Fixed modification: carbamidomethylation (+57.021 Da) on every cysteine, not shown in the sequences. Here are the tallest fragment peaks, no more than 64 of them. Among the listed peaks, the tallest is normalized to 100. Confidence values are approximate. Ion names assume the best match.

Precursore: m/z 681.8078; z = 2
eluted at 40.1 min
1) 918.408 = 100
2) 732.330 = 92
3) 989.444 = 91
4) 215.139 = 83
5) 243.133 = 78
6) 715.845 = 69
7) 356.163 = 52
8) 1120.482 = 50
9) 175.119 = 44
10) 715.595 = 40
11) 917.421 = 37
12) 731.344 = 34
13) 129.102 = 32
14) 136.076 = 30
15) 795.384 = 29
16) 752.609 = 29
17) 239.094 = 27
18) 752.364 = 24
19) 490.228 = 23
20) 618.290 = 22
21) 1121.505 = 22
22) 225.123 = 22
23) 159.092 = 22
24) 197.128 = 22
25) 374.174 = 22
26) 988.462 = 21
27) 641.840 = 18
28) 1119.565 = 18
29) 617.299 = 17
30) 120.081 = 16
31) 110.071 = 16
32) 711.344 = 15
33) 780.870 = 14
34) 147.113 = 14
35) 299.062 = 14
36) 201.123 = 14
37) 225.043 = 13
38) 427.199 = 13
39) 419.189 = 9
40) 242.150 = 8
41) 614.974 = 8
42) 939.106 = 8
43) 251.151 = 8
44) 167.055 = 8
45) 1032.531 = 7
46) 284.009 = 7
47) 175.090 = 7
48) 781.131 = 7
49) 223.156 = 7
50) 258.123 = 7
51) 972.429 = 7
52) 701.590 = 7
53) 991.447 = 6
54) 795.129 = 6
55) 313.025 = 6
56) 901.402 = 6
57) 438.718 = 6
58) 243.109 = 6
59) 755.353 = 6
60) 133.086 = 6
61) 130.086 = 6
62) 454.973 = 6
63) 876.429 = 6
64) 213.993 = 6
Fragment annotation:
175.119,y1 +R
419.189,y3 +EN[+0.9840]
490.228,y4 +A
618.290,y5 +Q
732.330,y6 +N
918.408,y7 +W
989.444,y8 +A
1120.482,y9 +M
617.299,y10++ +L
243.133,b2 +EL
374.174,b3 +M
972.429,y8-NH3
225.123,b2-H2O
356.163,b3-H2O
427.199,b4-H2O
215.139,a2
243.109,int. NQ
258.123,int. AW
159.092,imm W
Proposed sequence: ELMAWNQAEN[+0.9840]R
Probability correct: 0.99
Not ruled out: n/a
Modifications: deamidation on N10
Calculated monoisotopic mass: 1361.6034 Da
Mass error: -1.7 ppm
Intensity explained: 51%
Bonds covered: 9 of 10
Organism: Homo sapiens
Precursor neutral mass: 1361.601 Da
Stretches of unproven order: E9-N10

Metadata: Sample from Homo sapiens. Cleaved with trypsin. Note that fragmentation was by HCD.